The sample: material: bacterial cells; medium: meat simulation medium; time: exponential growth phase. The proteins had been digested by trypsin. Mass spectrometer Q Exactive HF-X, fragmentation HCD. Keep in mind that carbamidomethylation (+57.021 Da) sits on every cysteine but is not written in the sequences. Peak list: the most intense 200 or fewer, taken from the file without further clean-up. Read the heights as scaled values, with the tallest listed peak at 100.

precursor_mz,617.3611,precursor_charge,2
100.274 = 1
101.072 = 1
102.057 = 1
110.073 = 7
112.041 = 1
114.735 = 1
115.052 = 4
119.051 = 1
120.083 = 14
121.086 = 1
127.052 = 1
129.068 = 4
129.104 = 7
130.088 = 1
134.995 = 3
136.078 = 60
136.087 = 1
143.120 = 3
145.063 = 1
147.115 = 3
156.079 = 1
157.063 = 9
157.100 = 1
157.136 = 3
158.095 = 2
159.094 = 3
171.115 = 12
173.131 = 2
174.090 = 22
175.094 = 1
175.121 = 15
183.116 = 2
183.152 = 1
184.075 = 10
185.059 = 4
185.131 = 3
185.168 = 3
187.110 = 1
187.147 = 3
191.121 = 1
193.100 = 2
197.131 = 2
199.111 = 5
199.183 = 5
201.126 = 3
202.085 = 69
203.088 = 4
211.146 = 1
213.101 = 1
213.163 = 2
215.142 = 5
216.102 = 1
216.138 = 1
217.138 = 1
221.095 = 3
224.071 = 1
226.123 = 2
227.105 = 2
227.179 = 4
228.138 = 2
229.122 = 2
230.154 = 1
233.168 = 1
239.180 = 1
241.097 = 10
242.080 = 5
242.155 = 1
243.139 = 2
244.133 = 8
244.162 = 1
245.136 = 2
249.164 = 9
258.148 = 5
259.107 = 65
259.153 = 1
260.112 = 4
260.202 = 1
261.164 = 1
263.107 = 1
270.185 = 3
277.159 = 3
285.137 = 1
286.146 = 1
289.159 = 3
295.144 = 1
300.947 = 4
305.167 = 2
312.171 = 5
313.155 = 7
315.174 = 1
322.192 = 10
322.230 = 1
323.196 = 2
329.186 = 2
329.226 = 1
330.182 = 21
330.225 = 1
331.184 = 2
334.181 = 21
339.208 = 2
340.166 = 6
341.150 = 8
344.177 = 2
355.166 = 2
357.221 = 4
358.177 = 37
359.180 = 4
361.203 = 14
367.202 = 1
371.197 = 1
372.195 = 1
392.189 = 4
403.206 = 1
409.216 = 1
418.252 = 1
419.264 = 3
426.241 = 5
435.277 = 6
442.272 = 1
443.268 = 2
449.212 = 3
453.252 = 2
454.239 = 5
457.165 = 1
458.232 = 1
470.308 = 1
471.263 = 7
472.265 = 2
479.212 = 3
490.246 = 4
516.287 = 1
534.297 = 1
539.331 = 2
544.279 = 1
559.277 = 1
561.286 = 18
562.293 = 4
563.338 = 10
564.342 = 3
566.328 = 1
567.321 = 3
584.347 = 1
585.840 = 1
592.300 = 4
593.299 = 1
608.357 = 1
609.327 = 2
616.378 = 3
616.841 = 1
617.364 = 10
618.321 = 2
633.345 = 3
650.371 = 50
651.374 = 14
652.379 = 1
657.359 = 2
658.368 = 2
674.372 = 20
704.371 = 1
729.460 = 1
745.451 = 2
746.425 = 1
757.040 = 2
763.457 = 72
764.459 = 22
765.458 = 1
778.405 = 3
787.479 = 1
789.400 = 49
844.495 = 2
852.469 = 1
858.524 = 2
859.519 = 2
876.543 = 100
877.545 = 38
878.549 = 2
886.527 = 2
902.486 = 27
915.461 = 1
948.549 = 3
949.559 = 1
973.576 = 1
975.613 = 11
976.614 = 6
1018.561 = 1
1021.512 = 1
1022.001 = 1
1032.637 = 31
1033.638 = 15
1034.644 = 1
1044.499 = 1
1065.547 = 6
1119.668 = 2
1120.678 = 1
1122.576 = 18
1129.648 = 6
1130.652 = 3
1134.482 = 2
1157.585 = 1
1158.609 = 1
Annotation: 175.121 y1 +R, 322.192 y2 +F, 435.277 y3 +L, 563.338 y4 +Q, 650.371 y5 +S, 763.457 y6 +L, 876.543 y7 +I, 975.613 y8 +V, 1032.637 y9 +G, 1119.668 y10 +S, 202.085 b2 +NS, 259.107 b3 +G, 358.177 b4 +V, 471.263 b5 +I, 584.347 b6 +L, 158.095 y1-NH3, 305.167 y2-NH3, 418.252 y3-NH3, 633.345 y5-NH3, 745.451 y6-H2O, 746.425 y6-NH3, 858.524 y7-H2O, 859.519 y7-NH3, 184.075 b2-H2O, 185.059 b2-NH3, 241.097 b3-H2O, 242.080 b3-NH3, 340.166 b4-H2O, 341.150 b4-NH3, 453.252 b5-H2O, 454.239 b5-NH3, 567.321 b6-NH3, 174.090 a2, 330.182 a4, 443.268 a5, 608.357 precursor-H2O++, 617.364 precursor++, 127.052 internal SG-H2O, 129.104 internal GV-CO, 145.063 internal SG, 157.100 internal GV, 173.131 internal LS-CO, 183.116 internal LS-H2O, 185.168 internal VI-CO, 199.183 internal IL-CO, 201.126 internal LS, 213.163 internal VI, 216.102 internal SQ, 226.123 internal SGV-H2O, 227.179 internal IL, 233.168 internal LF-CO, 242.155 internal QL, 244.133 internal SGV, 261.164 internal LF, 270.185 internal GVI, 329.186 internal LSQ, 357.221 internal SGVI, 442.272 internal ILSQ, 101.072 immonium Q, 120.083 immonium F, 121.086 immonium F isotope, 175.094 a2 isotope, 203.088 b2 isotope, 245.136 internal SGV isotope, 260.112 b3 isotope, 323.196 y2 isotope, 331.184 a4 isotope, 359.180 b4 isotope, 472.265 b5 isotope, 564.342 y4 isotope, 651.374 y5 isotope, 652.379 y5 2nd isotope, 764.459 y6 isotope, 765.458 y6 2nd isotope, 877.545 y7 isotope, 878.549 y7 2nd isotope, 976.614 y8 isotope, 1033.638 y9 isotope, 1034.644 y9 2nd isotope, 1120.678 y10 isotope
Match: NSGVILSQLFR, 0.90; else NSGVILSQIFR, 0.05
I/L variants: identical fragment masses.
Mods: none; Precursor error: +16.1 ppm; Intensity explained: 62%; Neutral mass: 1232.708 Da; Order taken from the database: none